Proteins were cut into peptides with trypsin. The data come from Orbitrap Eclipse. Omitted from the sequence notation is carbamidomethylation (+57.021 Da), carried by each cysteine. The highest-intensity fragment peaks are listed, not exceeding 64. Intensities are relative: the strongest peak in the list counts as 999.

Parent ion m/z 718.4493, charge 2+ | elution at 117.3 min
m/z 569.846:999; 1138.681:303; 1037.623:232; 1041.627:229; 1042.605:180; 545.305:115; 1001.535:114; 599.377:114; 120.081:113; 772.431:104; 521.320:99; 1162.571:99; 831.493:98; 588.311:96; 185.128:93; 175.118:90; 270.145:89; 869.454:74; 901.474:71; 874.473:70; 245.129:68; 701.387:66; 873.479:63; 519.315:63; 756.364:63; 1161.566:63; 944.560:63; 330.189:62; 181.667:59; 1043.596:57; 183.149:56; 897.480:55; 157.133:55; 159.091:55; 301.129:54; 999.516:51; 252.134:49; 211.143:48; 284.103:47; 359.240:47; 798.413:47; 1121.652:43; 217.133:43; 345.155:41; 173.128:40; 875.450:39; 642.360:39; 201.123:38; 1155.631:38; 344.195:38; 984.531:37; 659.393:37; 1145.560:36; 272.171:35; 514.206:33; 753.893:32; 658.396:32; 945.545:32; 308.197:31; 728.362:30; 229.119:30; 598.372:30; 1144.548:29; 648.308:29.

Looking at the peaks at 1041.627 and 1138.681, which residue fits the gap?
The gap amounts to 97.054; the matching residue is proline (P) at residue mass 97.053.

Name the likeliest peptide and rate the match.
LALPPLTLEILSR
Confidence: 99%

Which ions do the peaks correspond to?
157.13 (a2) | 175.12 (y1) | 185.13 (b2) | 308.20 (int. LPP) | 521.32 (y9(2+)) | 569.85 (y10(2+)) | 831.49 (y7) | 1041.63 (y9) | 1121.65 (y10-17) | 1138.68 (y10)